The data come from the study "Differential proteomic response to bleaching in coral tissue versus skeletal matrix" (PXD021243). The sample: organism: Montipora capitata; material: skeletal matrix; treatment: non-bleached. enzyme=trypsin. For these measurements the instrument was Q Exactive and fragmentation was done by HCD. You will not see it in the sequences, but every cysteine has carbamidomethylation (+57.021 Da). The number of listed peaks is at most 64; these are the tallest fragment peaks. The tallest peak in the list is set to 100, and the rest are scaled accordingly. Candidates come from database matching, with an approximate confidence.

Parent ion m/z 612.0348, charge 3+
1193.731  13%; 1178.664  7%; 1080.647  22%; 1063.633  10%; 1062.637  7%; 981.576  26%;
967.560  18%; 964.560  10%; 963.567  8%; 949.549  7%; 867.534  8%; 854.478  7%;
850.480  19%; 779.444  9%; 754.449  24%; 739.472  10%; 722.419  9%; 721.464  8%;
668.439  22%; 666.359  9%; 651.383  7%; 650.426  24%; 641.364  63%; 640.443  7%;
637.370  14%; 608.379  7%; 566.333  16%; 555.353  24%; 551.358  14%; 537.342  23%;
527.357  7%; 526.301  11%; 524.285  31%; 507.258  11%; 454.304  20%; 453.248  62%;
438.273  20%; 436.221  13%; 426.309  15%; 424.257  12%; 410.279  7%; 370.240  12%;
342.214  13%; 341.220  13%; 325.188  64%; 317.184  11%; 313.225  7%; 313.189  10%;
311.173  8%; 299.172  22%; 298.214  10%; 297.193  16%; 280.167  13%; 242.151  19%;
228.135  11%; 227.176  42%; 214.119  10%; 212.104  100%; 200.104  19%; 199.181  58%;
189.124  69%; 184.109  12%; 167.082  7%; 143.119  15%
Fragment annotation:
mz,ion
189.124,y(2) +AV
317.184,y(3) +Q
641.364,y(6) +PNI
754.449,y(7) +L
967.560,y(10) +GGV
227.176,b(2) +LL
298.214,b(3) +A
454.304,b(5) +GV
555.353,b(6) +T
668.439,b(7) +I
739.472,b(8) +A
867.534,b(9) +Q
981.576,b(11) +GG
1080.647,b(12) +V
1193.731,b(13) +L
299.172,y(3)-H2O
537.342,b(6)-H2O
650.426,b(7)-H2O
721.464,b(8)-H2O
963.567,b(11)-H2O
1062.637,b(12)-H2O
199.181,a(2)
426.309,a(5)
527.357,a(6)
640.443,a(7)
184.109,internal PN-CO
200.104,internal AQ
212.104,internal PN
214.119,internal GGV
228.135,internal NI
242.151,internal IQ
313.189,internal IAQ
325.188,internal LPN
341.220,internal LAGV
424.257,internal VLPN
438.273,internal LPNI
453.248,internal PNIQ
524.285,internal PNIQA
Best candidate: LLAGVTIAQGGVLPNIQAV
Posterior probability: 99%
Precursor mass error: +5.5 ppm | Bonds covered: 12 of 18 | Observed mass: 1833.083 Da | Residues whose order the peaks leave open: G4-V5, P14-I16, A18-V19